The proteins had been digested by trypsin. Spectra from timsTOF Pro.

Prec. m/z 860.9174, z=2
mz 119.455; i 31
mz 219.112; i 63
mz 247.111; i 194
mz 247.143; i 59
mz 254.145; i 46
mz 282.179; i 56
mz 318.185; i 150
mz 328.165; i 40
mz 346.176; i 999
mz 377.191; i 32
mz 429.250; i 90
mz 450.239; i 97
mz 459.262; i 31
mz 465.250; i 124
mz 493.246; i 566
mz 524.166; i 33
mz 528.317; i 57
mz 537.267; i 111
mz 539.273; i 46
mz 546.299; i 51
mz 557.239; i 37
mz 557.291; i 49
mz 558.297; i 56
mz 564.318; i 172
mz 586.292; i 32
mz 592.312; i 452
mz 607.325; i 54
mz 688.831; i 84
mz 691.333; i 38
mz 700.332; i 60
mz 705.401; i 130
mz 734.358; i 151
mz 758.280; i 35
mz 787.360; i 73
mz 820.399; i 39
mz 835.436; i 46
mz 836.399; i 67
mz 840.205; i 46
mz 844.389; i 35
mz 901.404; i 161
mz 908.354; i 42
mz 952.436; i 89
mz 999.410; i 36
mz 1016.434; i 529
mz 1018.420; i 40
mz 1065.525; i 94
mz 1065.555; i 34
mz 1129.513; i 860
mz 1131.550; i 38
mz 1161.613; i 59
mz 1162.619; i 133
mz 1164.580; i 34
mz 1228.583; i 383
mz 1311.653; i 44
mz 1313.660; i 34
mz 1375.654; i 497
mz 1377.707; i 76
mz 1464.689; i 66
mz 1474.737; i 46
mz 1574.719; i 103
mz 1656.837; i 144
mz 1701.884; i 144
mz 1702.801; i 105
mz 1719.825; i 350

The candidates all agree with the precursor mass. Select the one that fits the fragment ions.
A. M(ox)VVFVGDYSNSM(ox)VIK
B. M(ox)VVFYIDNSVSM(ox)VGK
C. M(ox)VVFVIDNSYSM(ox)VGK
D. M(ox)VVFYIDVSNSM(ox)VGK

Option C: M(ox)VVFVIDNSYSM(ox)VGK.

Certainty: very strong
Fragment matches: 247.11 [b2] | 247.14 [int(VF)] | 282.18 [b3-CH4SO] | 318.19 [a3] | 328.17 [b3-H2O] | 346.18 [b3] | 429.25 [b4-CH4SO] | 450.24 [y4] | 465.25 [a4] | 493.25 [b4] | 528.32 [b5-CH4SO] | 537.27 [y5] | 564.32 [a5] | 592.31 [b5] | 700.33 [y6] | 705.40 [b6] | 787.36 [y7] | 901.40 [y8] | 952.44 [y9-CH4SO] | 999.41 [y9-NH3] | 1016.43 [y9] | 1065.53 [y10-CH4SO] | 1129.51 [y10] | 1164.58 [y11-CH4SO] | 1228.58 [y11] | 1311.65 [y12-CH4SO] | 1375.65 [y12] | 1474.74 [y13] | 1574.72 [b14]